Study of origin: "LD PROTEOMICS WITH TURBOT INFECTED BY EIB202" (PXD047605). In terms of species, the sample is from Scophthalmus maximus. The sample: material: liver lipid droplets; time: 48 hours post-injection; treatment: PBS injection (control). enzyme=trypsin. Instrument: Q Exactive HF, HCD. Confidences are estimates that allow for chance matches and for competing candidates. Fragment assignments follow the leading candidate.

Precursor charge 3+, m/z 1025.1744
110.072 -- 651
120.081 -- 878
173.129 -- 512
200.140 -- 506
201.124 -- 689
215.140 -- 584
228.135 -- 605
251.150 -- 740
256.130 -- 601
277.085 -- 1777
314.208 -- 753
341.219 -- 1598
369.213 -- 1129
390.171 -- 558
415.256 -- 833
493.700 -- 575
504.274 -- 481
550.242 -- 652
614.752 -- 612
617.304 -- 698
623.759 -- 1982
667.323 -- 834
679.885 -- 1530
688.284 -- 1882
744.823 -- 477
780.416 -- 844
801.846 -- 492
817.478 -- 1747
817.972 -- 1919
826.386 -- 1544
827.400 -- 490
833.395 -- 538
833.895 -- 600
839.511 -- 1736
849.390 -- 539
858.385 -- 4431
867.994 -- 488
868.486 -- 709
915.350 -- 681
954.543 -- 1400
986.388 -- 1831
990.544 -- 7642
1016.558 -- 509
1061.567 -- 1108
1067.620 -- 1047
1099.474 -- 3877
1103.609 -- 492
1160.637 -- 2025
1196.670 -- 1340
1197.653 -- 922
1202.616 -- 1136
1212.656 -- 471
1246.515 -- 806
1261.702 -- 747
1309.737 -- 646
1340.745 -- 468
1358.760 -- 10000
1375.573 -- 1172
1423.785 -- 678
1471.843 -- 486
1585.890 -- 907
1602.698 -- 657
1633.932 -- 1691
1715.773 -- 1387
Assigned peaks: 504.274 [y_4] | 667.323 [y_5 +Y] | 780.416 [y_6 +L] | 990.544 [y_8 +PI] | 1261.702 [y_11 +TGI] | 1358.760 [y_12 +P] | 679.885 [y_12^2] | 1471.843 [y_13 +L] | 1585.890 [y_14 +N] | 251.150 [b_2 +HL] | 915.350 [b_8] | 986.388 [b_9 +A] | 493.700 [b_9^2] | 1099.474 [b_10 +I] | 550.242 [b_10^2] | 1246.515 [b_11 +M[Oxidation]] | 623.759 [b_11^2] | 1375.573 [b_12 +E] | 688.284 [b_12^2] | 744.823 [b_13^2 +L] | 1602.698 [b_14 +N] | 801.846 [b_14^2] | 1715.773 [b_15 +L] | 858.385 [b_15^2] | 1340.745 [y_12-H2O] | 614.752 [b_11-H2O^2] | 849.390 [b_15-H2O^2] | 200.140 [int(LN-CO)] | 228.135 [int(LN)] | 256.130 [int(PTG)] | 277.085 [int(M[Oxidation]E)] | 341.219 [int(LNL)] | 369.213 [int(LPTG)] | 390.171 [int(IM[Oxidation]E)] | 110.072 [imm. H]
Putative peptide: HLEGM[Oxidation]SDEAIM[Oxidation]ELNLPTGIPILYELDK
Match confidence: near certain, 99%
Modifications: oxidation on M5 and oxidation on M11
Molecular formula: C135H217N31O46S2
Theoretical neutral mass: 3072.5035 Da
Intensity explained: 66%
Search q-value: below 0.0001
Measured neutral mass: 3072.501 Da
Residues whose order the peaks leave open: H1-L2, E3-E8, T17-I19, P20-I21, E24-K27